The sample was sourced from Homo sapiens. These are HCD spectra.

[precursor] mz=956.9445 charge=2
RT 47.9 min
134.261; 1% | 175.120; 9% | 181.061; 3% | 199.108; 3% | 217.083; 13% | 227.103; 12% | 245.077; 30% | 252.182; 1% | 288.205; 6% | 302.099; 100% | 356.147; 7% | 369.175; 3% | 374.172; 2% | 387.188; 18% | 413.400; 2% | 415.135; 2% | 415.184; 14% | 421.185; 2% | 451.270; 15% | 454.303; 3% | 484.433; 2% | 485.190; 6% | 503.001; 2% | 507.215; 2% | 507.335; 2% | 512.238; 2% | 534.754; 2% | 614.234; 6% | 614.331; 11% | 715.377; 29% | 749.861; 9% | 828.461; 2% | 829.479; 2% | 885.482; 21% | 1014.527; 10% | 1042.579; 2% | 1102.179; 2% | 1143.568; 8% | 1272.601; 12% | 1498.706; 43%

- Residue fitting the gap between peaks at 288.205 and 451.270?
  Between the peaks lies a gap of 163.065, matching tyrosine (Y), for which the residue mass is 163.063.

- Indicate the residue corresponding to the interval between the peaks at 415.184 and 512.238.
  A residue mass of 97.053, that of proline (P), matches the observed gap of 97.054.

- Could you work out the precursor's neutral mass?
  By the relation M = (m/z − 1.00728) × 2, M is 1911.874 Da.

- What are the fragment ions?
    175.120 y1
  288.205 y2
  451.270 y3
  614.331 y4
  715.377 y5
  828.461 y6
  885.482 y7
  1014.527 y8
  1143.568 y9
  1272.601 y10
  1498.706 y12
  749.861 y12++
  245.077 b2
  302.099 b3
  415.184 b4
  512.238 b5
  217.083 a2
  387.188 a4
  199.108 PE-CO internal
  227.103 PE internal
  356.147 PEE internal
  485.190 PEEE internal
  614.234 PEEEE internal

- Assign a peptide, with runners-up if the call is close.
    DEGLPEEEEGITYYIR [99%]

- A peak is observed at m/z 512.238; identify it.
  m/z: 512.238 | Ion: b5 | Description: the first 5 residues (DEGLP), charge 1+

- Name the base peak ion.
  The ion observed at m/z 302.099 is b3. It represents the first 3 residues (DEG), charge 1+.

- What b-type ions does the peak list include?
  b2, b3, b4 and b5.

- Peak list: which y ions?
  y1, y2, y3, y4, y5, y6, y7, y8, y9, y10 and y12.